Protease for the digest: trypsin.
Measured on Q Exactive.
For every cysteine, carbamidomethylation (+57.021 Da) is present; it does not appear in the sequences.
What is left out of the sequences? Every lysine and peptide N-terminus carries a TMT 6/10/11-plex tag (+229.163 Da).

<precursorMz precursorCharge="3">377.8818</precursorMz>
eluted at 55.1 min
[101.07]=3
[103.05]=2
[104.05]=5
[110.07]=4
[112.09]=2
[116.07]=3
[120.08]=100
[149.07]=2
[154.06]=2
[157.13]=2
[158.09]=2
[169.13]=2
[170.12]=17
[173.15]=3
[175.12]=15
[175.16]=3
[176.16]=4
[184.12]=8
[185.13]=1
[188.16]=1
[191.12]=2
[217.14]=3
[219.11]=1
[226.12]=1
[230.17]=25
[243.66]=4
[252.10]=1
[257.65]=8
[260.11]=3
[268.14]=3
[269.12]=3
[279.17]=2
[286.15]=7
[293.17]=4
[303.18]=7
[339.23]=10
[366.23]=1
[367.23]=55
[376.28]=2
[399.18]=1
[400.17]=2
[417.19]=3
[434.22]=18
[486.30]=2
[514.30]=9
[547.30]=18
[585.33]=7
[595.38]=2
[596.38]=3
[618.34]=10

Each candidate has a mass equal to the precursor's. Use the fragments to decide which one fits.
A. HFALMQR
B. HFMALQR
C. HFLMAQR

Option A. Matching b and y ions: 11 for A, 7 for B and 7 for C.

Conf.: 99%
Identified fragments: [(175.12, "y1"), (303.18, "y2"), (434.22, "y3"), (547.30, "y4"), (618.34, "y5"), (367.23, "b1"), (184.12, "b1 2+"), (514.30, "b2"), (257.65, "b2 2+"), (585.33, "b3"), (293.17, "b3 2+"), (158.09, "y1-NH3"), (286.15, "y2-NH3"), (417.19, "y3-NH3"), (339.23, "a1"), (486.30, "a2"), (157.13, "internal AL-CO"), (185.13, "internal AL"), (191.12, "internal FA-CO"), (219.11, "internal FA"), (260.11, "internal MQ"), (101.07, "imm. Q"), (104.05, "imm. M"), (110.07, "imm. H"), (112.09, "imm. R-NH3"), (120.08, "imm. F"), (230.17, "tag ion")]